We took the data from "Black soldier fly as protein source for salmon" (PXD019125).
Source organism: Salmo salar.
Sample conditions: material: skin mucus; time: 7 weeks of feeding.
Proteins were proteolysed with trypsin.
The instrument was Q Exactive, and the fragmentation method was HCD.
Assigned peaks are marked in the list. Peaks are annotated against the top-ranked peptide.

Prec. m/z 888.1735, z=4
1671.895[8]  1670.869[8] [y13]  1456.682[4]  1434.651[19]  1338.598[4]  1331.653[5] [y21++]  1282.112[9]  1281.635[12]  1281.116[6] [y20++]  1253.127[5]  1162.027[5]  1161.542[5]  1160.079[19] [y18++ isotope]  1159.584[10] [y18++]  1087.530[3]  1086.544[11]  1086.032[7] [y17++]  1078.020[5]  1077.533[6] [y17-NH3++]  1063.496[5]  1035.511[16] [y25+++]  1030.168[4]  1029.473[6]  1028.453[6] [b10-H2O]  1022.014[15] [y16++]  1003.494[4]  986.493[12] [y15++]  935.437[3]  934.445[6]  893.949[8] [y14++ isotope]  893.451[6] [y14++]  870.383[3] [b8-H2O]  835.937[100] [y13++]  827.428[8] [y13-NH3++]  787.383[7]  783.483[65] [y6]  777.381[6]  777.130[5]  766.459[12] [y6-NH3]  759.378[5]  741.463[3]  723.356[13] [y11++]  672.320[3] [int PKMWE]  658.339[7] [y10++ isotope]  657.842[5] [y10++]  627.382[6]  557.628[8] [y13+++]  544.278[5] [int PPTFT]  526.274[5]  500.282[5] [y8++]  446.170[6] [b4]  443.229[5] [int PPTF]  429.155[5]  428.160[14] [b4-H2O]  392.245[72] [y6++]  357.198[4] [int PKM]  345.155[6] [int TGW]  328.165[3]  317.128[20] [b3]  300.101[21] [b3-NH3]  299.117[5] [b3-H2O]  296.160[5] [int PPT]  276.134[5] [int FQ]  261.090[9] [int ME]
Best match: QGMEPPTFTGWFQAWDPKMWETDPLERIR (0.99)
PTMs: none
Error: +0.1 ppm
Intensity explained: 76%
Bonds covered: 14 of 28
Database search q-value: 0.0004
Species: Salmo salar
Order not shown by the fragments: Q1-M3, P5-F8, G10-W11, P17-K18, W20-E21, T22-D23, P24-R29